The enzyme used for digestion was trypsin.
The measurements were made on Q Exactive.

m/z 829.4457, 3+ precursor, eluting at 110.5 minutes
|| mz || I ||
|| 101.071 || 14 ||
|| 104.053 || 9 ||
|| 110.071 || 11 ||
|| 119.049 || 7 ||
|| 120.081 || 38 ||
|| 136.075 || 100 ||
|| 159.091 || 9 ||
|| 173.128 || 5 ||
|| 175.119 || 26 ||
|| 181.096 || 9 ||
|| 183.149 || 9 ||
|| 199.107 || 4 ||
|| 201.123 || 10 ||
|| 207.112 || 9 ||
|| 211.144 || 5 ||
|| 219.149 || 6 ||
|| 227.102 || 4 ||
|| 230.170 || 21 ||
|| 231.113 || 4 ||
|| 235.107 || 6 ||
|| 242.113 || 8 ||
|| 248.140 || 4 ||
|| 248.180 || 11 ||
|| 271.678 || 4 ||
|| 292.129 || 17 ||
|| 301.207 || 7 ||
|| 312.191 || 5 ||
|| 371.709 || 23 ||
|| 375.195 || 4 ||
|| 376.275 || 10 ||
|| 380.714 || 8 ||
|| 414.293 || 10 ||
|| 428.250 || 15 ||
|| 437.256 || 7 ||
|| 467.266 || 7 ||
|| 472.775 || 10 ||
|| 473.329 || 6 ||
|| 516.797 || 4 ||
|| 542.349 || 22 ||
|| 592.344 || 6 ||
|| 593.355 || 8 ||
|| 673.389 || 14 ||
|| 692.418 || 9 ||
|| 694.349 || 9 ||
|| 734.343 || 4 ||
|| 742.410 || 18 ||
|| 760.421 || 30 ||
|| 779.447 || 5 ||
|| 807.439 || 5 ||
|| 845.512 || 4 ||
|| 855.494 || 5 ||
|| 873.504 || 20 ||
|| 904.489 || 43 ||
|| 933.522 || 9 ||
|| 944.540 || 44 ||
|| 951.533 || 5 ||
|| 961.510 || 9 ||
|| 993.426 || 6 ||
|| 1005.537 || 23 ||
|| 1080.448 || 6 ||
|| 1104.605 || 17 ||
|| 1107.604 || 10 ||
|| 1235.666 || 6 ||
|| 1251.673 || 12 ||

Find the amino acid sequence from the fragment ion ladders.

With a charge of 3+, the precursor at m/z 829.4457 amounts to 2485.315 Da as a neutral molecule.

y series | from C-terminus | start H2O + H+ (19.018):
y1 175.119: +156.101 = R
y? 694.349: +519.230 = an unassigned stretch
y? 807.439: +113.090 = L/I
y? 904.489: +97.050 = P
y? 1005.537: +101.048 = T
y? 1104.605: +99.068 = V
y? 1251.673: +147.068 = F
Going from the last y ion to the whole peptide (MH+): 1234.65 = an unassigned stretch

b series (read from the N-terminus; start 1.007, a proton):
b1 301.207: +300.200 = A with the terminal +229.16
b2 414.293: +113.086 = L/I
b3 542.349: +128.056 = Q
b4 673.389: +131.040 = M
b5 760.421: +87.032 = S
b6 873.504: +113.083 = L/I
b7 944.540: +71.036 = A
b8 1107.604: +163.064 = Y
b9 1235.666: +128.062 = Q

Reading, N- to C-terminus: (+229.16)-ALQMSLAYQFVTPL[gap 519.230]R (unresolved stretches are given as masses). Each L may be isoleucine.

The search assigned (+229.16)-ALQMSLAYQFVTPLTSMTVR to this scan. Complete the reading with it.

519.230: TSMTV, 519.236 by calculation
The whole peptide comes to 2485.328 Da, against 2485.315 measured.

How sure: probable, 90%
Marked peaks: 101.07 immonium Q | 104.05 immonium M | 120.08 immonium F | 136.08 immonium Y | 173.13 int. SL-CO | 175.12 y1 | 181.10 int. TP-H2O | 183.15 int. PL-CO | 199.11 int. TP | 201.12 int. SL | 207.11 int. AY-CO | 211.14 int. PL | 230.17 intact tag | 235.11 int. AY | 292.13 int. YQ | 301.21 b1 | 312.19 int. TPL | 414.29 b2 | 542.35 b3 | 673.39 b4 | 694.35 y6 | 742.41 b5-H2O | 760.42 b5 | 807.44 y7 | 845.51 a6 | 855.49 b6-H2O | 873.50 b6 | 904.49 y8 | 944.54 b7 | 1005.54 y9 | 1104.61 y10 | 1107.60 b8 | 1235.67 b9 | 1251.67 y11